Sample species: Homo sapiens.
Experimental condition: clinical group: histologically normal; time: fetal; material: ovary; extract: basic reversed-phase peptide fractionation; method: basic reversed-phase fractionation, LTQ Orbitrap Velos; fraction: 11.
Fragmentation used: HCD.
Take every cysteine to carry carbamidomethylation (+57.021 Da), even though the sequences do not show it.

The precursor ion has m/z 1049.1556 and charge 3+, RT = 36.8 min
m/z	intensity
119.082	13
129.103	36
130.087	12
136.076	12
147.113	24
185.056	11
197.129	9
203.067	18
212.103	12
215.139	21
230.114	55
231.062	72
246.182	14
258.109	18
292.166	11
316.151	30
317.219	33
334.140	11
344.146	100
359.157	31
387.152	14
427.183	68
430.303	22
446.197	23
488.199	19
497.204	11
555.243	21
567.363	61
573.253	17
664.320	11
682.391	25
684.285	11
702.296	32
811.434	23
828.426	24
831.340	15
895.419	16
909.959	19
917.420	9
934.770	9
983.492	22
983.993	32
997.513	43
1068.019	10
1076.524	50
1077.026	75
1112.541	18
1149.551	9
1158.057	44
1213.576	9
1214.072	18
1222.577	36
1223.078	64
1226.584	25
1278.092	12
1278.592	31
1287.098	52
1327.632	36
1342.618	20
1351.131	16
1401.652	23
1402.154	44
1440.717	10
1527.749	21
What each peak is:
y1: 147.113
y2: 246.182
y3: 317.219
y4: 430.303
y5: 567.363
y6: 682.391
y7: 811.434
y8: 997.513
y9: 1112.541
y10: 1226.584
y11: 1327.632
y11^2+: 664.320
y12: 1440.717
y13: 1527.749
y14^2+: 828.426
y15^2+: 909.959
y16^2+: 983.492
y18^2+: 1076.524
y19^2+: 1158.057
y20^2+: 1222.577
y21^2+: 1287.098
y22^2+: 1351.131
y23^2+: 1401.652
y23^3+: 934.770
b2: 231.062
b3: 344.146
b5: 573.253
b6: 702.296
b7: 831.340
y1-H2O: 129.103
y1-NH3: 130.087
y18-NH3^2+: 1068.019
y19-NH3^2+: 1149.551
y20-H2O^2+: 1213.576
y20-NH3^2+: 1214.072
y21-H2O^2+: 1278.092
y21-NH3^2+: 1278.592
y22-NH3^2+: 1342.618
b4-H2O: 427.183
b5-H2O: 555.243
b6-H2O: 684.285
a2: 203.067
a3: 316.151
int(IT-H2O): 197.129
int(TQ-H2O): 212.103
int(IT): 215.139
int(TQ): 230.114
int(QE): 258.109
int(YK): 292.166
int(GEF): 334.140
int(TQE): 359.157
int(QEE): 387.152
int(TQEE): 488.199
int(YGEF): 497.204
imm(Y): 136.076
y16^2+ iso1: 983.993
y18^2+ iso1: 1077.026
y20^2+ iso1: 1223.078
y23^2+ iso1: 1402.154
Top hit: DDITQEEYGEFYKSLTNDWEDHLAVK
Posterior probability: 0.99
Chemical formula: C140H201N33O50 | Calculated mass: 3144.4200 Da | Explained intensity: 96% | Cleavages seen: 23 of 25 | Species: Homo sapiens | Order not shown by the fragments: G9-E10